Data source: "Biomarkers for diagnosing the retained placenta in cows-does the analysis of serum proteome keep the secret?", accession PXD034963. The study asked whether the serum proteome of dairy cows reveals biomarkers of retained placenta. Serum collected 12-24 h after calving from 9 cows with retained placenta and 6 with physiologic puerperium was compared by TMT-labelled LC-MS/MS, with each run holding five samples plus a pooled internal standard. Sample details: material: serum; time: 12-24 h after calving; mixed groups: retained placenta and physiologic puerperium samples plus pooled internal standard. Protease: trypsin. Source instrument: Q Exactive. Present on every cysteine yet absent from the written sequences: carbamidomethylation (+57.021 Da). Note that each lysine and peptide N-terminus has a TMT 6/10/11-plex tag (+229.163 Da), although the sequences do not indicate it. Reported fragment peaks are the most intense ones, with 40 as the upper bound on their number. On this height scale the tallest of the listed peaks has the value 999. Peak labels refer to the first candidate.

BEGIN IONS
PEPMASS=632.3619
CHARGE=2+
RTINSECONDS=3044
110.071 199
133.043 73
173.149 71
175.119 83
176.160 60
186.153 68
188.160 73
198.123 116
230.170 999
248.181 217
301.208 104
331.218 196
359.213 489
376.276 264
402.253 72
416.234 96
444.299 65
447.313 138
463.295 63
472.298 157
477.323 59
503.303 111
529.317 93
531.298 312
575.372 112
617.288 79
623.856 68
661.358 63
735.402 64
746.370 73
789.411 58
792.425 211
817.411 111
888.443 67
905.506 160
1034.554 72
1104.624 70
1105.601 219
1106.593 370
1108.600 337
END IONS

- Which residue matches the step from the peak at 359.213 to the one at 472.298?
  The gap is 113.085, which matches leucine or isoleucine (L/I), residue mass 113.084.

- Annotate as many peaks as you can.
  133.043: imm. C(cam), 230.170: tag ion, 331.218: a1, 359.213: b1, 376.276: y1, 444.299: a2, 447.313: y2, 472.298: b2, 529.317: b3, 575.372: y4, 735.402: y5, 746.370: b5, 789.411: a6, 792.425: y6, 817.411: b6, 888.443: b7, 905.506: y7

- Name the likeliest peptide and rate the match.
  ELGCGAAK, 0.99